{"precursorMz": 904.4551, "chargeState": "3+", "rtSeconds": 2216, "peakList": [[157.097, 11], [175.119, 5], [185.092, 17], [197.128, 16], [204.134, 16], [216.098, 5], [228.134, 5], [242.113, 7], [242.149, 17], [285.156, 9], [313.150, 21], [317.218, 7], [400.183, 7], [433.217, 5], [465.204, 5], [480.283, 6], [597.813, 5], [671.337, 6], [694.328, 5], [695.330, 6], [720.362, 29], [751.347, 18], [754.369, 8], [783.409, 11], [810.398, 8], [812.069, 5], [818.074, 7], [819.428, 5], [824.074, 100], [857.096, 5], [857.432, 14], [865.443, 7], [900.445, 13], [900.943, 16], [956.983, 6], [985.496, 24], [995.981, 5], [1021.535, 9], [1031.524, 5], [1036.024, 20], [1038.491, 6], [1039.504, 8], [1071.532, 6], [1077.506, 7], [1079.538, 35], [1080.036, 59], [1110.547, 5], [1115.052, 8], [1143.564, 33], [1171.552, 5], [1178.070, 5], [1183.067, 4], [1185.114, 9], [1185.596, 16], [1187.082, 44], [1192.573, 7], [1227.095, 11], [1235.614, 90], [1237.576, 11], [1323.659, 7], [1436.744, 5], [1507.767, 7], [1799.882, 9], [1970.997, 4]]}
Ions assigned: [(824.074, "y24^3"), (1235.614, "y24^2"), (1080.036, "y20^2 isotope"), (1187.082, "y23^2"), (1079.538, "y20^2"), (1143.564, "y22^2"), (985.496, "y18^2"), (313.150, "internal-PSGA"), (1036.024, "y19^2"), (242.149, "b3"), (185.092, "internal-PS"), (900.943, "y16^2 isotope"), (204.134, "y2"), (197.128, "internal-VP"), (857.432, "y25^3 isotope"), (900.445, "y16^2"), (1227.095, "y24-17^2"), (157.097, "internal-PS-28"), (1799.882, "y16"), (1115.052, "y21^2"), (810.398, "y8"), (1507.767, "y14"), (242.113, "internal-PSG"), (317.218, "y3"), (400.183, "internal-PSGAS"), (1323.659, "y12"), (480.283, "y4"), (956.983, "y17^2"), (857.096, "y25^3"), (1178.070, "y23-18^2"), (1436.744, "y13"), (216.098, "internal-SGA"), (597.813, "y11^2")]
Candidate peptides:
1. AAVPSGASTGIYEALELRDGGSEYLGK - confident, 99%
Precursor error: -0.6 ppm
Bond coverage: 18 of 26
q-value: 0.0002
Measured neutral mass: 2710.343 Da
Stretches of unproven order: Y12-E13, L17-D19, G20-E23, G26-K27

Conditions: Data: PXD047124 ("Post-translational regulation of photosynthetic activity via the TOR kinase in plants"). Taxon: Nicotiana benthamiana. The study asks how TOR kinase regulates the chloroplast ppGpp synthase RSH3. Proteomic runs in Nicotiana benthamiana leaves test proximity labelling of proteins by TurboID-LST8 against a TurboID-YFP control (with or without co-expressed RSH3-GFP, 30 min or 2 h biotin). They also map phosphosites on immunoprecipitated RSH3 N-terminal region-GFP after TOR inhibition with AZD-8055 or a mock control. Sample details: material: leaf. Proteins were proteolysed with trypsin. The spectra come from Q Exactive, and fragmentation was by HCD.